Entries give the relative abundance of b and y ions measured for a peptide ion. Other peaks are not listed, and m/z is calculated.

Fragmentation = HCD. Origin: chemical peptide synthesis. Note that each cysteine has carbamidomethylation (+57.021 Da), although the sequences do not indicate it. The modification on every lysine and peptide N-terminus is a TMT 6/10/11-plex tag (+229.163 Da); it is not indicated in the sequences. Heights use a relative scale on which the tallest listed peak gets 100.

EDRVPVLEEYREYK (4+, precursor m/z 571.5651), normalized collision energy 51
(315.674,70) [b3++], (359.213,50) [b1], (376.276,76) [y1], (413.735,17) [b5++]
(463.269,28) [b6++], (474.240,100) [b2], (494.277,13) [y5++], (519.811,17) [b7++]
(539.339,43) [y2], (584.332,23) [b8++], (648.854,11) [b9++], (668.382,32) [y3]
(679.861,6) [y8++], (729.409,6) [b4], (730.385,6) [b10++], (925.530,5) [b6]
(987.546,5) [y5]

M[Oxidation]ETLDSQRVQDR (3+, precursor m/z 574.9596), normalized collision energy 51
(175.119,100) [y1], (290.146,11) [y2], (337.191,2) [y5++], (377.206,6) [b1]
(401.220,2) [y6++], (418.204,20) [y3], (444.736,34) [y7++], (502.249,2) [y8++]
(506.248,5) [b2], (517.273,30) [y4], (558.791,10) [y9++], (607.296,3) [b3]
(609.315,3) [y10++], (673.837,1) [y11++]

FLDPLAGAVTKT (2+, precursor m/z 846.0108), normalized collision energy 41
(377.239,36) [b1], (477.323,13) [y2], (490.323,16) [b2], (578.371,14) [y3]
(605.350,100) [b3], (677.440,8) [y4], (702.402,4) [b4], (748.477,3) [y5]
(805.498,11) [y6], (815.486,8) [b5], (876.535,7) [y7], (886.524,5) [b6]
(943.545,5) [b7], (989.619,3) [y8], (1014.582,6) [b8], (1086.672,24) [y9]
(1113.651,3) [b9], (1201.699,3) [y10]

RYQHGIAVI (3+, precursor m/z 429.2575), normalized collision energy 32
(132.102,15) [y1], (231.170,3) [y2], (407.730,3) [b4++], (436.240,37) [b5++]
(492.782,60) [b6++], (528.301,100) [b7++], (577.835,10) [b8++], (871.474,1) [b5]

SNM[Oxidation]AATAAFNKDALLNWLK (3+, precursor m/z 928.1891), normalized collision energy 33
(376.276,100) [y1], (489.360,25) [y2], (675.439,25) [y3], (789.482,50) [y4]
(848.940,75) [b12++], (884.459,25) [b13++], (902.566,50) [y5], (941.001,25) [b14++]
(997.543,25) [b15++], (1086.687,50) [y7]

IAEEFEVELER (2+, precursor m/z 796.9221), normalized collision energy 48
(175.119,100) [y1], (304.162,10) [y2], (343.254,47) [b1], (414.291,28) [b2]
(417.246,23) [y3], (543.334,30) [b3], (546.288,5) [y4], (645.357,11) [y5]
(672.377,48) [b4], (774.399,1) [y6], (819.445,17) [b5], (921.468,5) [y7]
(948.488,16) [b6], (1047.556,2) [b7], (1050.510,1) [y8], (1176.599,1) [b8]
(1179.553,1) [y9], (1250.590,1) [y10]

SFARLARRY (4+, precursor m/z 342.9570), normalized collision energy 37
(182.081,4) [y1], (283.164,5) [y4++], (302.519,2) [y7+++], (317.202,100) [b1]
(338.182,13) [y2], (339.706,15) [y5++], (344.549,5) [b7+++], (346.208,17) [b4++]
(351.542,7) [y8+++], (438.269,6) [b6++], (464.271,42) [b2], (516.319,8) [b7++]
(526.809,3) [y8++], (535.308,11) [b3], (594.370,4) [b8++], (875.530,2) [b6]

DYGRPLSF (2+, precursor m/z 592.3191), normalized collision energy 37
(166.086,19) [y1], (253.118,21) [y2], (345.197,38) [b1], (361.195,37) [b4++]
(366.202,3) [y3], (409.722,3) [b5++], (463.255,19) [y4], (466.264,8) [b6++]
(508.260,23) [b2], (509.780,18) [b7++], (565.282,24) [b3], (676.378,27) [y6]
(721.383,5) [b4], (839.441,100) [y7]

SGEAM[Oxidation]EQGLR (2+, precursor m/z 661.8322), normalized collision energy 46
(175.119,100) [y1], (288.203,6) [y2], (317.202,22) [b1], (345.224,16) [y3]
(374.224,23) [b2], (473.283,52) [y4], (503.266,79) [b3], (574.303,83) [b4]
(602.326,24) [y5], (721.339,5) [b5], (850.381,3) [b6]

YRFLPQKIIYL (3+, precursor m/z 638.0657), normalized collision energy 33
(132.102,11) [y1], (275.171,17) [b2++], (295.165,80) [y2], (348.705,6) [b3++]
(405.247,29) [b4++], (453.774,3) [b5++], (517.803,17) [b6++], (682.431,6) [y9++]
(696.432,49) [b7++], (752.974,80) [b8++], (760.482,6) [y10++], (809.516,100) [b9++]
(891.048,14) [b10++], (1103.703,14) [y7]

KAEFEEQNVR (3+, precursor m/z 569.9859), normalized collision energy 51
(175.119,100) [y1], (274.187,19) [y2], (294.218,17) [b1++], (329.736,13) [b2++]
(388.230,12) [y3], (394.258,88) [b3++], (467.792,29) [b4++], (516.289,26) [y4]
(532.313,49) [b5++], (587.428,11) [b1], (596.834,15) [b6++], (645.331,20) [y5]
(660.864,2) [b7++], (774.374,7) [y6], (787.508,9) [b3], (921.442,10) [y7]
(934.576,3) [b4], (1050.485,3) [y8], (1063.619,4) [b5], (1121.522,6) [y9]
(1192.661,1) [b6]

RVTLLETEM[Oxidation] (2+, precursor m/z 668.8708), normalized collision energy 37
(166.053,62) [y1], (295.096,6) [y2], (350.239,10) [b4++], (386.271,11) [b1]
(396.144,5) [y3], (406.781,32) [b5++], (471.303,100) [b6++], (485.340,2) [b2]
(521.827,56) [b7++], (586.348,69) [b8++], (699.471,25) [b4], (812.556,32) [b5]
(941.598,66) [b6], (1042.646,12) [b7], (1171.688,16) [b8]

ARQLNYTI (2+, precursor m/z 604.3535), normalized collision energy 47
(132.102,29) [y1], (233.150,31) [y2], (301.207,8) [b1], (349.729,20) [b4++]
(406.751,100) [b5++], (457.308,51) [b2], (488.282,5) [b6++], (538.806,1) [b7++]
(585.367,31) [b3], (698.451,20) [b4], (812.494,67) [b5]

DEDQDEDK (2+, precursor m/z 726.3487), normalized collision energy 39
(345.197,67) [b1], (376.276,100) [y1], (474.240,21) [b2], (491.303,17) [y2]
(589.267,84) [b3], (620.345,38) [y3], (717.325,21) [b4], (735.372,13) [y4]
(832.352,52) [b5], (863.431,19) [y5], (961.395,19) [b6], (978.458,12) [y6]
(1076.422,48) [b7], (1107.500,16) [y7]